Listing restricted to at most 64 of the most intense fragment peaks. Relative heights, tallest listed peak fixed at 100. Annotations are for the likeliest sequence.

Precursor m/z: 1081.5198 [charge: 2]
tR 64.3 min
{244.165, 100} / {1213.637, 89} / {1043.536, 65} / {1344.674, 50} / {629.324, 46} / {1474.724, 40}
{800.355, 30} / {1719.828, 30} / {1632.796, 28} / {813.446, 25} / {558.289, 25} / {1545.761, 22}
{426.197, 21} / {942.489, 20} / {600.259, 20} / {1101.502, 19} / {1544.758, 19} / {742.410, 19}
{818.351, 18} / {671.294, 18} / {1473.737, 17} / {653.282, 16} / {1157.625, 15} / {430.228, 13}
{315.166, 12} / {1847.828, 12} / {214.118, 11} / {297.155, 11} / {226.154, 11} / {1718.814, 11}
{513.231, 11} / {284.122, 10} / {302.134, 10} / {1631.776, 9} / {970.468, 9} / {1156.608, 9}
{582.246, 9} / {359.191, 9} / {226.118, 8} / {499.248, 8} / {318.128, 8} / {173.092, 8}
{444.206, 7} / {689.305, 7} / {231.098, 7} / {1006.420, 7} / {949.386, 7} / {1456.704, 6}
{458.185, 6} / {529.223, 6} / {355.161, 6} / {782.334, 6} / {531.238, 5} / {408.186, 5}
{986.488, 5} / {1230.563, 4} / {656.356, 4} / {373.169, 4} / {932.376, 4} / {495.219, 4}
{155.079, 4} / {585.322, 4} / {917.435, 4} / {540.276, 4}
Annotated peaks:
244.165  y2
359.191  y3
430.228  y4
558.289  y5
629.324  y6
742.410  y7
813.446  y8
942.489  y9
1043.536  y10
1156.608  y11
1213.637  y12
1344.674  y13
1473.737  y14
1544.758  y15
1631.776  y16
1718.814  y17
214.118  b3
315.166  b4
444.206  b5
531.238  b6
689.305  b8
818.351  b9
949.386  b10
1006.420  b11
226.154  y2-H2O
540.276  y5-H2O
1456.704  y14-NH3
297.155  b4-H2O
426.197  b5-H2O
513.231  b6-H2O
600.259  b7-H2O
671.294  b8-H2O
1101.502  b12-H2O
173.092  internal AT
231.098  internal TE
284.122  internal ADP
302.134  internal ATE
318.128  internal TES
373.169  internal AATE
1545.761  y15 isotope
Rank 1: AAATESSAEMGLTEALAQADPK 99%
Modifications: none | Molecular formula: C89H148N24O36S | Error: +1.9 ppm | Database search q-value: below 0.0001 | Protein match: Glycylpeptide N-tetradecanoyltransferase (SMACR_07452, A0A8S8ZCQ8) | Protein positions: 71-92 | Neutral mass: 2161.025 Da

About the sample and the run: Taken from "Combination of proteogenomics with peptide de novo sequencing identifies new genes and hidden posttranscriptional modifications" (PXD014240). This one is from Sordaria macrospora. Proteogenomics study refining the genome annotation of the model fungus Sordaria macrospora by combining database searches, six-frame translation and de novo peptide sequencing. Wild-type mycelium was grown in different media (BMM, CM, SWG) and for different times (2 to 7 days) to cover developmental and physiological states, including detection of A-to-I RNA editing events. Recorded for this sample: strain: R19027 (wild type); genotype: wild type; genome: PRJNA391581; material: mycelium; time: 7 days; medium: BMM liquid medium; method: trypsin digestion, pH 8. The protein sample was treated with trypsin for digestion.